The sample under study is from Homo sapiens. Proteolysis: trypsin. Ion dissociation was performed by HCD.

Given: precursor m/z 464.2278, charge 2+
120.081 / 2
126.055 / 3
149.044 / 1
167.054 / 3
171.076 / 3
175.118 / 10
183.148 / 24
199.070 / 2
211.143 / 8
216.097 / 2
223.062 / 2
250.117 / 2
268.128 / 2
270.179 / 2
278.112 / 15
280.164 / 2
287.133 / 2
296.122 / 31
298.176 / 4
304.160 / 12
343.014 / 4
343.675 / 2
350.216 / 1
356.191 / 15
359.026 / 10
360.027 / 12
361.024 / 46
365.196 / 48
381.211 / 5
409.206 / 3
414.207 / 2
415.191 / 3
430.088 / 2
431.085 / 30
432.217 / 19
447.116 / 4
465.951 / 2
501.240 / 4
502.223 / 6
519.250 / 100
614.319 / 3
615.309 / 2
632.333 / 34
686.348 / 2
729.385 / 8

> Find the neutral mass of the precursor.
926.441 Da [(m/z − 1.00728) × 2].

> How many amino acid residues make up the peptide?
Residue count: 8.

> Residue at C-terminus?
R, arginine.

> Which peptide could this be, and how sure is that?
- (-17.03)-QSPLSQER: confident

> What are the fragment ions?
171.08 a2; 175.12 y1; 183.15 int. PL-CO; 199.07 b2; 211.14 int. PL; 216.10 int. SQ; 268.13 a3; 278.11 b3-H2O; 280.16 int. SPL-H2O; 287.13 y2-NH3; 296.12 b3; 298.18 int. SPL; 304.16 y2; 356.19 y6-H2O²⁺; 365.20 y6²⁺; 381.21 a4; 409.21 b4; 414.21 y3-H2O; 415.19 y3-NH3; 432.22 y3; 501.24 y4-H2O; 502.22 y4-NH3; 519.25 y4; 614.32 y5-H2O; 615.31 y5-NH3; 632.33 y5; 729.39 y6

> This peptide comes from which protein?
NFAT activation molecule 1 (NFAM1, Q8NET5), residues 246 to 253.

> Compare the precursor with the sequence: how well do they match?
Against the calculated m/z of 464.2302, the error is -5.1 ppm.

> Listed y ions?
y1, y2, y3, y4, y5 and y6.